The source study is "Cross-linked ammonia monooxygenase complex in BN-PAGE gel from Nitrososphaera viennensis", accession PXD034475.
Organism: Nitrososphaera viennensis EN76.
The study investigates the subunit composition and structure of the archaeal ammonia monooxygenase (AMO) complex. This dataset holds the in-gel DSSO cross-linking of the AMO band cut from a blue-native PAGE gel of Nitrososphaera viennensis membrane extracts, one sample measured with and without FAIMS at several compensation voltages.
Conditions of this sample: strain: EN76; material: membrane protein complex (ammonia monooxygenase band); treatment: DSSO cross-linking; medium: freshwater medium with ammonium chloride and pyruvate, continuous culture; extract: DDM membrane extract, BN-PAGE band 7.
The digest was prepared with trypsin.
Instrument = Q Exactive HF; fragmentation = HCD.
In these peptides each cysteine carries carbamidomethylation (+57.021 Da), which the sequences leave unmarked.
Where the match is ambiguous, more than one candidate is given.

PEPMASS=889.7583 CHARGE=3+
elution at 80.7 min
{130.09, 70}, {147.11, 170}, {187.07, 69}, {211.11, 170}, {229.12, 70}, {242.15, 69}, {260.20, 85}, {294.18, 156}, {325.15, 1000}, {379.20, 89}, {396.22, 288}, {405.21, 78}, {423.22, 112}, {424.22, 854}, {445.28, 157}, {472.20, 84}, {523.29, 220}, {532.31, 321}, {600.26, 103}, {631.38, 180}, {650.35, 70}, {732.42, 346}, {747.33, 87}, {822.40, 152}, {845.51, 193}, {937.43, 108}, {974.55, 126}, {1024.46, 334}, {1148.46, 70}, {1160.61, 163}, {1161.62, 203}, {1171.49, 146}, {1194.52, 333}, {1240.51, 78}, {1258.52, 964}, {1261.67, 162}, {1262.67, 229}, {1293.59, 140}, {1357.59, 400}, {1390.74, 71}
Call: IDNEQFSDN(+0.98)TLQTGEELTVSGQLK
Probability correct: 70%
Other contenders: IDNEQFSDNTLQ(+0.98)TGEELTVSGQLK (15%); IDNEQFSDNTLQTGEELTVSGQLK as its M+1 isotope (10%)
Source protein: Ammonia monooxygenase subunit B (amoB, A0A060HVN7)
Interpreted peaks for the leading candidate: 130.09 -> y1-NH3 | 147.11 -> y1 | 187.07 -> internal-GE | 211.11 -> b2-H2O | 229.12 -> b2 | 242.15 -> internal-LQ | 260.20 -> y2 | 325.15 -> b3-H2O | 445.28 -> y4 | 472.20 -> b4 | 532.31 -> y5 | 600.26 -> b5 | 631.38 -> y6 | 732.42 -> y7 | 747.33 -> b6 | 845.51 -> y8 | 974.55 -> y9 | 1160.61 -> y11 | 1161.62 -> y11 iso1